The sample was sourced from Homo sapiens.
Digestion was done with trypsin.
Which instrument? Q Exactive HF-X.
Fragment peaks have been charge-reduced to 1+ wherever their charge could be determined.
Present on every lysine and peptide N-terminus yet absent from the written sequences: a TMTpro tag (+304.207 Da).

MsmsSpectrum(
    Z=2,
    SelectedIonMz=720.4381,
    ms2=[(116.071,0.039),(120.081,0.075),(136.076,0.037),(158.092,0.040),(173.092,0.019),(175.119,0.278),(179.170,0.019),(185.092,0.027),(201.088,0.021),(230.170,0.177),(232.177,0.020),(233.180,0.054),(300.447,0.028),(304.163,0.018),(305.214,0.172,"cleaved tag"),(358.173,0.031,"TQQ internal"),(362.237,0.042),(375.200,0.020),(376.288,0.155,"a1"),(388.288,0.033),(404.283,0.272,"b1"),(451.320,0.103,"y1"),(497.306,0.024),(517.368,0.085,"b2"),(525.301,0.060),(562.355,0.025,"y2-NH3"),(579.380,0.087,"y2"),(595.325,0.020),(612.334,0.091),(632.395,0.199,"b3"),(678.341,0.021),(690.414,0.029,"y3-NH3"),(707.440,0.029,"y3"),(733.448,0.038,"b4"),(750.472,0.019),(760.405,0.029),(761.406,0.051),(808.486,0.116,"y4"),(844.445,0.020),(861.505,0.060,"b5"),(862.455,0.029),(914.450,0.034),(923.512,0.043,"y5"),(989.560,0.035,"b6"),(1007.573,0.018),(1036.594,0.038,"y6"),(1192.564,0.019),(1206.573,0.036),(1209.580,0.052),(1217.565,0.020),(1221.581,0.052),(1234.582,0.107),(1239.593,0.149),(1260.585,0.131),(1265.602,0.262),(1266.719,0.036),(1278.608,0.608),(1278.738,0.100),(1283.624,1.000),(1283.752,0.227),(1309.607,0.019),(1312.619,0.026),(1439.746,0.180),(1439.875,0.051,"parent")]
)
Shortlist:
* VIDTQQK: 99%
PTMs: only the fixed ones
Chemical formula: C51[13C]14H112N12[15N]4O19
Theoretical neutral mass: 1438.8641 Da
Bond coverage: 6 of 6
Protein's organism: Homo sapiens
Stretches of unproven order: none